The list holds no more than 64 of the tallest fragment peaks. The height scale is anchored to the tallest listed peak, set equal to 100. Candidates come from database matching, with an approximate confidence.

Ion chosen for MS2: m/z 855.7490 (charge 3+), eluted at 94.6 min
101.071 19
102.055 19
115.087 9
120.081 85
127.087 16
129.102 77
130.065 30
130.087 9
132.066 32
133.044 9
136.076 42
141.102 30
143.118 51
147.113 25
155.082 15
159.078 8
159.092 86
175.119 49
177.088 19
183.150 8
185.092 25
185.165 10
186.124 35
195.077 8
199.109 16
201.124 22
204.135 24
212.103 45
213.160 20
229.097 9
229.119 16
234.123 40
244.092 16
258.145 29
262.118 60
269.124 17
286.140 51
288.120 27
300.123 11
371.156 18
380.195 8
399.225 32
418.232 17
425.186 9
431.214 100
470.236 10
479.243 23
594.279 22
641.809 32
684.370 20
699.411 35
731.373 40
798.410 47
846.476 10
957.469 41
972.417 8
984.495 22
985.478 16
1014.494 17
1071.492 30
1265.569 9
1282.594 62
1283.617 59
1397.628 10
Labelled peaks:
- Q immonium, 101.071
- E immonium, 102.055
- b2-H2O^2, 141.102
- W immonium, 159.092
- y1, 175.119
- b1, 186.124
- b3-NH3^2, 199.109
- int(GGP), 212.103
- int(PNG), 269.124
- y8-H2O^2, 470.236
- y8^2, 479.243
- y12^2, 641.809
- b6, 684.370
- y6, 731.373
- b7, 798.410
- y8, 957.469
- b8, 984.495
- y9, 1014.494
- y10, 1071.492
- y12-NH3, 1265.569
- y12, 1282.594
- b11, 1283.617
- y13, 1397.628
Potential peptides: {"(+57.02)-KIDAAQNWLADPNGGPEGEEQIR": "fair"}
Measured neutral mass: 2564.225 Da

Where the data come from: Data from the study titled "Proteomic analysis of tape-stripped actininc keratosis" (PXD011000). Sample species: Homo sapiens. Peptides were generated by digestion with trypsin. Precursors were fragmented using HCD; instrument: Q Exactive.